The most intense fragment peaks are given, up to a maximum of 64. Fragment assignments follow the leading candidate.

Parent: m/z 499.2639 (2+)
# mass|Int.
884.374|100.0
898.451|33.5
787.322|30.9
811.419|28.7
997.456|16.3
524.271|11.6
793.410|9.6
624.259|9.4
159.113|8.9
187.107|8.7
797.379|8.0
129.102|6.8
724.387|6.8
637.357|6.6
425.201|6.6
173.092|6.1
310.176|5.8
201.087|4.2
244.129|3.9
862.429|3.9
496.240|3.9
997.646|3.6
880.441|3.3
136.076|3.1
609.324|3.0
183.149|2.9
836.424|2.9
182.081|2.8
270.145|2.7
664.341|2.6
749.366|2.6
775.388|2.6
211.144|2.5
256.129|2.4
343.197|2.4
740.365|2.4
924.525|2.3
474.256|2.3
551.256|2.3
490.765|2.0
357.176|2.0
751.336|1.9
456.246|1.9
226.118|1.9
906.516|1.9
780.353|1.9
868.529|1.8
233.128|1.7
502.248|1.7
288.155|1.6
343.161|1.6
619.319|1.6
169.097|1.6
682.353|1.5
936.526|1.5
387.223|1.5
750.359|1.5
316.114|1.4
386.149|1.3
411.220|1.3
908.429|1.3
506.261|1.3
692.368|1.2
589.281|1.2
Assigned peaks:
898.451,y8
811.419,y7
524.271,y4
793.410,y7-H2O
159.113,a2
187.107,b2
724.387,y6
637.357,y5
425.201,y3
310.176,y2
880.441,y8-H2O
136.076,Y immonium
182.081,y1
270.145,internal SSI-H2O
256.129,b3-H2O
343.197,internal VDK
474.256,b5
456.246,b5-H2O
288.155,internal SSI
343.161,b4-H2O
169.097,b2-H2O
387.223,internal SSIV
506.261,y4-H2O
Assignment: VSSSIVDKY - firm
Modified residues: none | Error: +0.5 ppm | Cleavages seen: 8 of 8 | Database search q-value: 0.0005 | Precursor neutral mass: 996.513 Da | Order taken from the database: none

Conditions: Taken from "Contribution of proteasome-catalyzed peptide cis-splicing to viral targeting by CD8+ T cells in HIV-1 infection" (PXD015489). Organism(s): Homo sapiens. No protease was added before measurement. The experiment used Orbitrap Fusion Lumos as its mass spectrometer.